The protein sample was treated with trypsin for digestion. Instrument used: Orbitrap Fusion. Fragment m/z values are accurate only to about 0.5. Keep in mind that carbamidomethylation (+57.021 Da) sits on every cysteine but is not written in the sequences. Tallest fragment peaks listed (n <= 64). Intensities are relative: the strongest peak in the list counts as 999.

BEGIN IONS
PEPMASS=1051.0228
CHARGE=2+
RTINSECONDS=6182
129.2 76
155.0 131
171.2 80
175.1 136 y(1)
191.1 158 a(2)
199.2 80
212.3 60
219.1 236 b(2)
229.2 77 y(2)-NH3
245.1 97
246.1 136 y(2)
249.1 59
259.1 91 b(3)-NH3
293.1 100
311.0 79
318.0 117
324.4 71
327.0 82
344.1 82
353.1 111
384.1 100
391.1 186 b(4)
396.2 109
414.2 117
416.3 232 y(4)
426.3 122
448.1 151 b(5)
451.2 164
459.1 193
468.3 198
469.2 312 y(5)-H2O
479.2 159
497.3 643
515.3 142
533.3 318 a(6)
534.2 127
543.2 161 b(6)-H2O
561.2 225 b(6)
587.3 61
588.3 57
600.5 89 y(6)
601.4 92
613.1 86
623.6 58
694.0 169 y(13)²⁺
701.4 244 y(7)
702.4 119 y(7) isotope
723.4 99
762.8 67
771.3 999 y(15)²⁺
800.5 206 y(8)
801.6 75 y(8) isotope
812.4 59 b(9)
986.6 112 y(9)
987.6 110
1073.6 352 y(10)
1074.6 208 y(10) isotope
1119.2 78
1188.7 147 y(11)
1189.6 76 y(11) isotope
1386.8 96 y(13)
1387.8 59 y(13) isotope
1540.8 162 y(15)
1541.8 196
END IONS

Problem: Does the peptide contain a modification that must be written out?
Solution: Yes, report oxidation on M1.

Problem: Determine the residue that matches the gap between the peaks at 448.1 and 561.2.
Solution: A gap of 113.1 fits leucine or isoleucine (L/I), residue mass 113.1.

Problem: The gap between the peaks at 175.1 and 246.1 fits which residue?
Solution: That is a gap of 71.0, so it matches alanine (A) (residue mass 71.0).

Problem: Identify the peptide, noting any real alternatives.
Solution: M(ox)AGDGLPGPTDSWVTLAGIAR, secure, 99%